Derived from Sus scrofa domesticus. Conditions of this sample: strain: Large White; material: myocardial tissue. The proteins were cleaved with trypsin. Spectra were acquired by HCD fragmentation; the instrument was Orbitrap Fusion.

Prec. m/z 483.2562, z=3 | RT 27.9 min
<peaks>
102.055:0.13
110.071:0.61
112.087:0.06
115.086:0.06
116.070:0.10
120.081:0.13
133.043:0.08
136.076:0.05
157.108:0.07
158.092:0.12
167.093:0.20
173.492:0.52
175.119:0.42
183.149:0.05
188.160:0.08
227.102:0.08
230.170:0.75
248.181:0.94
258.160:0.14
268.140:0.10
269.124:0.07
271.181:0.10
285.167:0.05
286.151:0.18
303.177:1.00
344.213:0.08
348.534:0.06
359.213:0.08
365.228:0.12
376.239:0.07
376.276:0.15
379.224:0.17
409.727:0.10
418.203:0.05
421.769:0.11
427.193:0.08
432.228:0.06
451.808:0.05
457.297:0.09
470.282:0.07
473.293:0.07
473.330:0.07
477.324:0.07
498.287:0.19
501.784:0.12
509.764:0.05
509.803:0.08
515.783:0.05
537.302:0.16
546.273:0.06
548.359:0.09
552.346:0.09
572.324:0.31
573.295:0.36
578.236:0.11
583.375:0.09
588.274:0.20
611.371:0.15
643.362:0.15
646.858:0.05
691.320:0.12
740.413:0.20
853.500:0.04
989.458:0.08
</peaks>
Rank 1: (+229.16)-ERLELC(+57.02)DQR [99%]
Modifications: a TMT 6/10/11-plex tag on the N-terminus and carbamidomethylation on C6; Formula: C56[13C]4H103N18[15N]O20S; Calculated mass: 1446.7452 Da; Mass error: +1.1 ppm; Matched intensity: 43%; Bond coverage: 7 of 8; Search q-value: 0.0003; Measured neutral mass: 1446.747 Da; Order taken from the database: L3-E4
Peak labels:
<peaks>
102.055:0.13 = Imm-E
110.071:0.61 = ?
112.087:0.06 = Imm-R-NH3
115.086:0.06 = ?
116.070:0.10 = ?
120.081:0.13 = ?
133.043:0.08 = Imm-C(cam)
136.076:0.05 = ?
157.108:0.07 = y1-H2O
158.092:0.12 = y1-NH3
167.093:0.20 = ?
173.492:0.52 = ?
175.119:0.42 = y1
183.149:0.05 = ?
188.160:0.08 = ?
227.102:0.08 = ?
230.170:0.75 = whole tag
248.181:0.94 = ?
258.160:0.14 = b2^2
268.140:0.10 = ?
269.124:0.07 = ?
271.181:0.10 = ?
285.167:0.05 = y2-H2O
286.151:0.18 = y2-NH3
303.177:1.00 = y2
344.213:0.08 = ?
348.534:0.06 = ?
359.213:0.08 = b1
365.228:0.12 = ?
376.239:0.07 = ?
376.276:0.15 = ?
379.224:0.17 = b4^2
409.727:0.10 = ?
418.203:0.05 = y3
421.769:0.11 = ?
427.193:0.08 = ?
432.228:0.06 = ?
451.808:0.05 = ?
457.297:0.09 = ?
470.282:0.07 = ?
473.293:0.07 = ?
473.330:0.07 = ?
477.324:0.07 = ?
498.287:0.19 = b2-NH3
501.784:0.12 = ?
509.764:0.05 = ?
509.803:0.08 = ?
515.783:0.05 = b6^2
537.302:0.16 = ?
546.273:0.06 = ?
548.359:0.09 = ?
552.346:0.09 = ?
572.324:0.31 = ?
573.295:0.36 = b7^2
578.236:0.11 = y4
583.375:0.09 = ?
588.274:0.20 = ?
611.371:0.15 = b3-NH3
643.362:0.15 = ?
646.858:0.05 = ?
691.320:0.12 = y5
740.413:0.20 = b4-NH3
853.500:0.04 = b5-NH3
989.458:0.08 = ?
</peaks>